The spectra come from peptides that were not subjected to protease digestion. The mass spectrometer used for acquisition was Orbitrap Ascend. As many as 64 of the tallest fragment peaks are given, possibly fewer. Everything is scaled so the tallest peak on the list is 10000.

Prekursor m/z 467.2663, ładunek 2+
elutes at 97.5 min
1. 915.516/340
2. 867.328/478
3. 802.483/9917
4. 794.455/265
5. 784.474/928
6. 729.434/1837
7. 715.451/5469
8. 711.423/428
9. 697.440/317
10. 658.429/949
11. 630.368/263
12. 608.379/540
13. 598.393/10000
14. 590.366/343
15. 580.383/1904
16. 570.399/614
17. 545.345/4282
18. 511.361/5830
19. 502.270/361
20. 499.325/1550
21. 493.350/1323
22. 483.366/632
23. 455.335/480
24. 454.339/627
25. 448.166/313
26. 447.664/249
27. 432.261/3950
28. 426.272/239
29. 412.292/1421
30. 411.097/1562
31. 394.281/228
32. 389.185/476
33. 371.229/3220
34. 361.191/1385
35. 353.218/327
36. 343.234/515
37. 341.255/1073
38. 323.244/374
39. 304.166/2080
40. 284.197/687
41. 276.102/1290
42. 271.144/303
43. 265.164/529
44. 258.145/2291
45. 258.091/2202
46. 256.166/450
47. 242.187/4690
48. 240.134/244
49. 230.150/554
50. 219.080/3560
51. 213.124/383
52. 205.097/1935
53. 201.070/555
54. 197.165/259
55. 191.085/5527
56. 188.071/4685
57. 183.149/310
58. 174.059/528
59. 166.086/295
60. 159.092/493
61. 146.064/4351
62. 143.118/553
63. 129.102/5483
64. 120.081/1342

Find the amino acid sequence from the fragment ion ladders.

The precursor sits at m/z 467.2663 with charge 2+, so the neutral mass is 932.518 Da.

y series, read from the C-terminus, beginning at water plus a proton (19.018):
y1 205.097: +186.079 = W
y2 304.166: +99.069 = V
y3 432.261: +128.095 = K
y4 545.345: +113.084 = L/I
y5 658.429: +113.084 = L/I
y6 715.451: +57.022 = G
y7 802.483: +87.032 = S
Remaining mass between the last y ion and MH+: 131.04 = M

Reading from the N-terminal end, the b series starts at a proton (1.007):
b2 219.080: +218.073 = a gap that may be A + M(+15.99), or M + S (this step gives no order)
b3 276.102: +57.022 = G
b4 389.185: +113.083 = L/I
b5 502.270: +113.085 = L/I
b6 630.368: +128.098 = K
b7 729.434: +99.066 = V
Spacing between the final b ion and MH+ minus water: 186.08 = W

The assignment is MSGLLKVW, and calculation gives its mass as 932.515 Da. Note that the steps do not separate L from I.

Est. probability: 0.99
Explained peaks: 802.48: y7, 191.09: a2, 715.45: y6, 242.19: LK internal, 545.35: y4, 432.26: y3, 219.08: b2, 371.23: SGLL internal, 258.15: SGL internal, 258.09: b3-H2O, 304.17: y2, 205.10: y1, 729.43: b7, 412.29: GLLK internal, 361.19: a4, 276.10: b3, 341.26: LKV internal, 658.43: y5, 784.47: y7-H2O, 284.20: GLL internal, 454.34: LLKV internal, 201.07: b2-H2O, 159.09: immonium W, 389.19: b4, 711.42: b7-H2O, 502.27: b5, 630.37: b6, 240.13: SGL-H2O internal